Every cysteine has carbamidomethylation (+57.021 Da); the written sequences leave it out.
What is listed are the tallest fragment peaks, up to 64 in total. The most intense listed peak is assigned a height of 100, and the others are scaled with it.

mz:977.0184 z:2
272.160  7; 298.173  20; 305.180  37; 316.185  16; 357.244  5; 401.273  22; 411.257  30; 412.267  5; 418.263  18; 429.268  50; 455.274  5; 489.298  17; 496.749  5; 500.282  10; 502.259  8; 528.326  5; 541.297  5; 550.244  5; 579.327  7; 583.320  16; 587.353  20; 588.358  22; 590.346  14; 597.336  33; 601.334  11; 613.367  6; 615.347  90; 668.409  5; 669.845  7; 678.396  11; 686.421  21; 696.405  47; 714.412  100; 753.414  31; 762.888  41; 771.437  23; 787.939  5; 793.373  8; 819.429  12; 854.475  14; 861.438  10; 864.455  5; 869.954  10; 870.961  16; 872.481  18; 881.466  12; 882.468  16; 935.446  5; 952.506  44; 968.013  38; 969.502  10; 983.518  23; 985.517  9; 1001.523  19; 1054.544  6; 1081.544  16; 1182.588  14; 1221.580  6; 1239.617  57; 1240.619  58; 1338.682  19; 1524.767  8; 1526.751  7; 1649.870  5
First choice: TLTIWVGTEAQYTAIGTK - 0.99
Modified residues: none
Mass error: -1.7 ppm
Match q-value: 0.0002
Species: Mycobacterium phage
Neutral mass: 1952.022 Da
Order not fixed by the main ion series: T1-L2, G16-K18
Ion assignments: 272.160 = int. IGT; 298.173 = b3-18; 305.180 = y3; 316.185 = b3; 401.273 = a4; 411.257 = b4-18; 418.263 = y4; 429.268 = b4; 489.298 = y5; 500.282 = int. TIWV; 587.353 = a5; 590.346 = y6; 597.336 = b5-18; 615.347 = b5; 669.845 = y13^2; 686.421 = a6; 696.405 = b6-18; 714.412 = b6; 753.414 = y7; 762.888 = y14^2; 771.437 = b7; 819.429 = y15^2; 854.475 = b8-18; 861.438 = y16-17^2; 869.954 = y16^2; 872.481 = b8; 881.466 = y8; 952.506 = y9; 968.013 = precursor-18^2; 983.518 = b9-18; 1001.523 = b9; 1054.544 = b10-18; 1081.544 = y10; 1182.588 = y11; 1239.617 = y12; 1240.619 = y12+i; 1338.682 = y13; 1524.767 = y14

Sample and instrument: The sample originates from Mycobacterium phage Bxb1. Digest: trypsin. Acquisition instrument: timsTOF Pro 2.